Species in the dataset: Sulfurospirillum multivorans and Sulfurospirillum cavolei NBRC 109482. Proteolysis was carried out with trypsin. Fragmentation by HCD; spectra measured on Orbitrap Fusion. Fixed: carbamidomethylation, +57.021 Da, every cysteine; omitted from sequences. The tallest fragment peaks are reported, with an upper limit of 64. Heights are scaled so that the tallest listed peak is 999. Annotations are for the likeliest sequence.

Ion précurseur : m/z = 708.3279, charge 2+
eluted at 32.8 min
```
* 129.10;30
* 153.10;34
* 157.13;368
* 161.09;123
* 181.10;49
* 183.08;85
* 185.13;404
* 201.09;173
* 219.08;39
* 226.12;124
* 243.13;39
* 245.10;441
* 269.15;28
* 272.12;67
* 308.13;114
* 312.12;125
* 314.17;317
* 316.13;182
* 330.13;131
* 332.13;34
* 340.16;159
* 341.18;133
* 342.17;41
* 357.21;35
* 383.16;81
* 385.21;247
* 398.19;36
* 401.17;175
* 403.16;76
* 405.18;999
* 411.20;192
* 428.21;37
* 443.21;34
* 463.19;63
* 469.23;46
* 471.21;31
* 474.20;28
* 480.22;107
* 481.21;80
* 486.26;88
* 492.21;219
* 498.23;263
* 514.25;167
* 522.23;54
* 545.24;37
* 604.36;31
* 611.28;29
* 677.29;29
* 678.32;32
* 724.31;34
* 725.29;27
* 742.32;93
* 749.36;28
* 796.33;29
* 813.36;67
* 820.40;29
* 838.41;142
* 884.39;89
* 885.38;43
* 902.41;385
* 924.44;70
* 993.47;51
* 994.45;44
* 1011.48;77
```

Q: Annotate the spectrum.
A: 161.09 = y2; 308.13 = y3; 405.18 = y4; 492.21 = y5; 677.29 = y7; 902.41 = y9; 185.13 = b2; 314.17 = b3; 385.21 = b4; 514.25 = b5; 924.44 = b9; 1011.48 = b10; 341.18 = y4-CH4SO; 428.21 = y5-CH4SO; 474.20 = y5-H2O; 545.24 = y6-H2O; 838.41 = y9-CH4SO; 884.39 = y9-H2O; 885.38 = y9-NH3; 993.47 = b10-H2O; 994.45 = b10-NH3; 157.13 = a2; 357.21 = a4; 486.26 = a5; 183.08 = internal EA-H2O; 201.09 = internal EA; 219.08 = internal M[+15.9949]A; 226.12 = internal PQ; 243.13 = internal IE; 245.10 = internal PM[+15.9949]; 312.12 = internal EAE-H2O; 316.13 = internal PM[+15.9949]A; 330.13 = internal EAE; 332.13 = internal SPM[+15.9949]; 340.16 = internal PQN; 403.16 = internal ASPM[+15.9949]; 411.20 = internal PQNA; 443.21 = internal IEAE; 498.23 = internal PQNAS

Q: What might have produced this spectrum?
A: AIEAEPQNASPM[+15.9949]AA (prob. 99%)

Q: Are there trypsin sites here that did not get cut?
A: There are none.

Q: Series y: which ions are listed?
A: y2, y3, y4, y5, y7 and y9.

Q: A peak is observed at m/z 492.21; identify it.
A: The signal at m/z 492.21 is annotated y5: the last 5 residues (SPMAA), charge 1+.

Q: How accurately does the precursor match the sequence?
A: Error in ppm: +1.0 (calculated m/z 708.3272).